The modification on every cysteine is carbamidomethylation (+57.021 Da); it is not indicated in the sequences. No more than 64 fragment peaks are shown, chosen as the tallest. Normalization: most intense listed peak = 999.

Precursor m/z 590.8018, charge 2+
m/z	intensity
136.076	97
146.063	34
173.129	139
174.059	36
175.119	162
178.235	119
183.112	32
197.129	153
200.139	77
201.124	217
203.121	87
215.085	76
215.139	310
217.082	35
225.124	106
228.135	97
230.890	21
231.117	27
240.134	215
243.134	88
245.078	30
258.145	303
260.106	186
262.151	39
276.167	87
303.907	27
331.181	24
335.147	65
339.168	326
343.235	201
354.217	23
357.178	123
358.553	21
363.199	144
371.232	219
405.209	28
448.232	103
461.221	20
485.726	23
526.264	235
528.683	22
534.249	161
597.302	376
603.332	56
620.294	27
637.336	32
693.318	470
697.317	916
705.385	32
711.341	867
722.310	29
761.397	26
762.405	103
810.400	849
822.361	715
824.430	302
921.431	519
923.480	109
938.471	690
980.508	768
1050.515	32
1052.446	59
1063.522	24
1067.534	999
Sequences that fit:
#1 ELNLNAYTSR, probability 60%
#2 EINLNAYTSR, probability 40%
I/L variants: identical fragment masses.
Explained peaks (first sequence):
136.076 → imm Y
175.119 → y1
215.139 → a2
225.124 → b2-H2O
243.134 → b2
262.151 → y2
339.168 → b3-H2O
357.178 → b3
363.199 → y3
461.221 → y8-NH3(2+)
526.264 → y4
597.302 → y5
637.336 → b6-H2O
711.341 → y6
824.430 → y7
921.431 → y8-NH3
938.471 → y8

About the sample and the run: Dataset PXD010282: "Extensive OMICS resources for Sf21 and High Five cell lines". The study covers Spodoptera frugiperda and Trichoplusia ni. Sample details: strain: High Five; material: cells; extract: tryptic peptides, high pH reversed-phase prefractionated; method: MaxQuant Andromeda peak list, HCD FTMS. Protease used: trypsin. Peaks come from MaxQuant's processed lists, in which most multiply charged fragments are given as 1+.